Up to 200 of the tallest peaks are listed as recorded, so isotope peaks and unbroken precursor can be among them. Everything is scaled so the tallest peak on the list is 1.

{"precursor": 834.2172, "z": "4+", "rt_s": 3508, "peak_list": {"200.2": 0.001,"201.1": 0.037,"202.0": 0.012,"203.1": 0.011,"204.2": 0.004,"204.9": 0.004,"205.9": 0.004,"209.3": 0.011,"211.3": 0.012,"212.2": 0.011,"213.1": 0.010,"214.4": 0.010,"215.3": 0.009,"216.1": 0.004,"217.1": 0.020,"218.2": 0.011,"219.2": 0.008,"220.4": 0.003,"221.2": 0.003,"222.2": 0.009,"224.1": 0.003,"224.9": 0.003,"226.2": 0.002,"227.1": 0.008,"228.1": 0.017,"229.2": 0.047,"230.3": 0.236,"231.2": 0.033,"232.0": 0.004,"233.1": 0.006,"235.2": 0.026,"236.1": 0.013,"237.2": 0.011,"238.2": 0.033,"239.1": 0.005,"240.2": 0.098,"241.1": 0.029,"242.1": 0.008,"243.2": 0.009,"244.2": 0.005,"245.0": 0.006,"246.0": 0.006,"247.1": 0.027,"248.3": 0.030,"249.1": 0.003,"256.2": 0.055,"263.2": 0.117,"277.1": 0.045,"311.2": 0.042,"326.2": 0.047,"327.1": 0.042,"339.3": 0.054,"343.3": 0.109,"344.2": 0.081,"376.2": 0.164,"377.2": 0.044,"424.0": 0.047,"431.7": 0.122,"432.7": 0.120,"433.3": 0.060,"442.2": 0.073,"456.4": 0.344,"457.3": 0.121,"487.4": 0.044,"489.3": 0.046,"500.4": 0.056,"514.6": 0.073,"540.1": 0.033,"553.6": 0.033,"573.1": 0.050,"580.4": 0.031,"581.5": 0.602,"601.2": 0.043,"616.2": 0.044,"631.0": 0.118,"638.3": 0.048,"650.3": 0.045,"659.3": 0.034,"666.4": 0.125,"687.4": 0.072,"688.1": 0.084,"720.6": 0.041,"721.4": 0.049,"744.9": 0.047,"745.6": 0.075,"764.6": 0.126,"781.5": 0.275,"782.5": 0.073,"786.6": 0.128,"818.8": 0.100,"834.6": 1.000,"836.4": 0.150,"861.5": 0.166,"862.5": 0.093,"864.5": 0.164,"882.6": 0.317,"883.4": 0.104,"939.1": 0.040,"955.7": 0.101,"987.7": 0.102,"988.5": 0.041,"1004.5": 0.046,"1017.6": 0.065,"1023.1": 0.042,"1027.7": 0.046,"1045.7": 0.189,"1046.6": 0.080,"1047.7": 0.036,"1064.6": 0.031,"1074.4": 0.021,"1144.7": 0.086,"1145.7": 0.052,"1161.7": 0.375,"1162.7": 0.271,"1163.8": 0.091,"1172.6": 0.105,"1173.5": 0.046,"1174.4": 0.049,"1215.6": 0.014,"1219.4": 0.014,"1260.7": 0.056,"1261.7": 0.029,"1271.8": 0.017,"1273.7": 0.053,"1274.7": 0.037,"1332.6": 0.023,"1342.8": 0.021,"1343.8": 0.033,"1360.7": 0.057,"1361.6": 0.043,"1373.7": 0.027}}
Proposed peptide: [TMT6plex]-LLPLDTYVESPAAVM[Oxidation]DLVPSDK[TMT6plex]EK[TMT6plex] [99%]
PTMs: a TMT 6/10/11-plex tag on the N-terminus, oxidation on M15, a TMT 6/10/11-plex tag on K22 and a TMT 6/10/11-plex tag on K24
Molecular formula: C142[13C]12H252N29[15N]3O46S
Explained intensity: 45%
Bond coverage: 16 of 23
Precursor neutral mass: 3332.840 Da
Peak assignments: 581.5 (y6(2+)); 1161.7 (y6); 456.4 (b2); 882.6 (b6); 781.5 (b5); 1162.7 (y6 13C); 1045.7 (b7); 864.5 (b6-H2O); 376.2 (y1); 666.4 (b4); 457.3 (b2 13C); 631.0 (y7(2+)); 343.3 (b1); 883.4 (b6 13C); 987.7 (y14(2+)); 1144.7 (b8); 782.5 (b5 13C); 1017.6 (a7); 1360.7 (b10); 1260.7 (y7); 1273.7 (b9); 1145.7 (b8 13C); 744.9 (y9(2+)); 1027.7 (b7-H2O); 489.3 (y4(2+)); 377.2 (y1 13C); 487.4 (y2-H2O); 1361.6 (b10 13C); 939.1 (y13(2+)); 1274.7 (b9 13C); 1064.6 (y5); 1261.7 (y7 13C); 1342.8 (b10-H2O)

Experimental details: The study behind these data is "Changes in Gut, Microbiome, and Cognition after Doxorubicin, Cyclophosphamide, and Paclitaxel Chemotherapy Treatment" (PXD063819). Taxon: Mus musculus. Proteolysis: trypsin. These spectra were measured on Orbitrap Eclipse. Fragment masses are of low resolution, good to about 0.5 m/z.